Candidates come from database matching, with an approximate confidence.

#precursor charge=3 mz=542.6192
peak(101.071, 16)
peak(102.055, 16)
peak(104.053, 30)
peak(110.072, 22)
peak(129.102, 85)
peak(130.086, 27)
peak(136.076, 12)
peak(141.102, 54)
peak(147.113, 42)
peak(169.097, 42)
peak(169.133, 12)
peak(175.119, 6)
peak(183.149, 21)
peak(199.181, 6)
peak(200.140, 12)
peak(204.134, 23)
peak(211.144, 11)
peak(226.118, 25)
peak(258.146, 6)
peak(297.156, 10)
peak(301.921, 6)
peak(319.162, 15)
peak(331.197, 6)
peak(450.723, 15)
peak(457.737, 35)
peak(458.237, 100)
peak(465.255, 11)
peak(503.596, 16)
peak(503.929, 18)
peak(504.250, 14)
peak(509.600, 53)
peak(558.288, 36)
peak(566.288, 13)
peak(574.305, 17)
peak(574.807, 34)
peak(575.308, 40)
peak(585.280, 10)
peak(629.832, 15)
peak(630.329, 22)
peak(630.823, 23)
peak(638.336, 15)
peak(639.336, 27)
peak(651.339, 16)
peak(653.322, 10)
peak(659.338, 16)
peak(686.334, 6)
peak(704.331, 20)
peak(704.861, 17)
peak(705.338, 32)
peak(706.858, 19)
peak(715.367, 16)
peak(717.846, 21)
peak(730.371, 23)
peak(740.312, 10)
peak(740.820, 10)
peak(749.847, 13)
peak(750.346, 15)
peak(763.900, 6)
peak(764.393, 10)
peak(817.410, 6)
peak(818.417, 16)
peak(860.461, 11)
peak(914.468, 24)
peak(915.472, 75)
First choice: VPQATAEAKATPAADGK
Conf.: 90%
Modifications: none; Molecular formula: C69H116N20O25; Theoretical neutral mass: 1624.8420 Da; Mass error: -3.9 ppm; Explained intensity: 38%; Bond coverage: 10 of 16; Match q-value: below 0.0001; Stretches of unproven order: A4-E7, A8-K9, P12-A14
Interpreted peaks: 129.102 = y1-H2O | 509.600 = y16 3+ | 147.113 = y1 | 575.308 = b12-NH3 2+ isotope | 558.288 = y6 | 574.807 = b12-NH3 2+ | 130.086 = y1-NH3 | 204.134 = y2 | 730.371 = y8 | 706.858 = y15-NH3 2+ | 574.305 = b12-H2O 2+ | 102.055 = Imm-E | 651.339 = y14 2+ | 659.338 = y7 | 715.367 = y15 2+ | 101.071 = Imm-Q | 319.162 = y3 | 169.133 = a2 | 465.255 = y10 2+ | 297.156 = int PQA | 763.900 = y16 2+

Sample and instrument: Origin (species): Mus musculus. Recorded for this sample: strain: C57BL/10J; extract: SDS lysate, MED FASP LysC and trypsin digest. The peptides result from digestion with trypsin. The mass spectrometer used was Q Exactive HF, with HCD as the fragmentation method.